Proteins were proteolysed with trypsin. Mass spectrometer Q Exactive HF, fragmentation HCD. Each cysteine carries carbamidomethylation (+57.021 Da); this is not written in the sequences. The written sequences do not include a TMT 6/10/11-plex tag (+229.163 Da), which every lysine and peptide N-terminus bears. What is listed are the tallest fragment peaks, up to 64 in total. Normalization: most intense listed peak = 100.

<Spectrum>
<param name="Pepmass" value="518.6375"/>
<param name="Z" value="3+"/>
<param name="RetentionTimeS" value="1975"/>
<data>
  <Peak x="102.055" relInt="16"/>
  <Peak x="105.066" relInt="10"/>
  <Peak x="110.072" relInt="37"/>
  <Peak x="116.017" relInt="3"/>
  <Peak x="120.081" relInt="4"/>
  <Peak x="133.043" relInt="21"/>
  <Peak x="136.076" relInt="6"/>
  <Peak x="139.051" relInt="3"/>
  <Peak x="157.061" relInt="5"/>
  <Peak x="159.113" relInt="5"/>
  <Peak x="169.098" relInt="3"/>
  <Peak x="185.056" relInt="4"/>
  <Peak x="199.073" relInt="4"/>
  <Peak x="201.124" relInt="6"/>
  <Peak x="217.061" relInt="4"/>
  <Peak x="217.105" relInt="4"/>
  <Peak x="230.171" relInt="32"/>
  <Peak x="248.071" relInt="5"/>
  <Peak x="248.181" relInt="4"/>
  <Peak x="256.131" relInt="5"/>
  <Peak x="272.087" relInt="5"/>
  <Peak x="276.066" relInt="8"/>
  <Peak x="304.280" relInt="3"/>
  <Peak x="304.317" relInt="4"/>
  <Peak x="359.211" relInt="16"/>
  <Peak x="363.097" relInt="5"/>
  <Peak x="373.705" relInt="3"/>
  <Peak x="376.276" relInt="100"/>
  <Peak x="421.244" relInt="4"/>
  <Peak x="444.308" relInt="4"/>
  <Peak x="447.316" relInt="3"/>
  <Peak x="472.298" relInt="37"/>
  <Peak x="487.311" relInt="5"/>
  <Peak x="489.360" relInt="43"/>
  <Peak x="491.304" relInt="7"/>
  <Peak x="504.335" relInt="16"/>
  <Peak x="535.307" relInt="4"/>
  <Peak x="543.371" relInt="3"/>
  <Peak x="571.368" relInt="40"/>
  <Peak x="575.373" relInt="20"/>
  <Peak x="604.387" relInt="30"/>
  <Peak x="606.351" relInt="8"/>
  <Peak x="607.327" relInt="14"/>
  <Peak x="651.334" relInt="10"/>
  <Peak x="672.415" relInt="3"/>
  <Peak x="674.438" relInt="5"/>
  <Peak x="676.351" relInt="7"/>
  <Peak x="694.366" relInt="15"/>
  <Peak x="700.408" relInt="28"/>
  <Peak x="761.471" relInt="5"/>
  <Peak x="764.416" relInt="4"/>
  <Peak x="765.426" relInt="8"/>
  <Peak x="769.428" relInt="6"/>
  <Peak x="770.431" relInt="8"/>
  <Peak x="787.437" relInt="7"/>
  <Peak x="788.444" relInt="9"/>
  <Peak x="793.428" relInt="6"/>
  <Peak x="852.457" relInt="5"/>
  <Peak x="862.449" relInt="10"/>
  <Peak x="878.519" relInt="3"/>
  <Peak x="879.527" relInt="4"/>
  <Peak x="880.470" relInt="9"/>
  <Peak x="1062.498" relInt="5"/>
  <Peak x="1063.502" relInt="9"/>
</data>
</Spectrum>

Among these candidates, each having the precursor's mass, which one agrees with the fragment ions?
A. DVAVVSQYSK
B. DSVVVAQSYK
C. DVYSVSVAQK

C, which is DVYSVSVAQK. Matched b and y ions: 1 for A, 1 for B and 9 for C.

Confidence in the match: confident, 99%
Matched peaks:
- 376.276: y1
- 504.335: y2
- 575.373: y3
- 674.438: y4
- 761.471: y5
- 607.327: b3
- 694.366: b4
- 793.428: b5
- 880.470: b6
- 487.311: y2-NH3
- 676.351: b4-H2O
- 862.449: b6-H2O
- 136.076: immonium Y
- 230.171: whole tag
Looks chimeric with: EIVESCDLK (3+), giving b2 472.298, y2 489.360, b3 571.368, y3 604.387, b4 700.408, y4 764.416, b5 787.437, b7 1062.498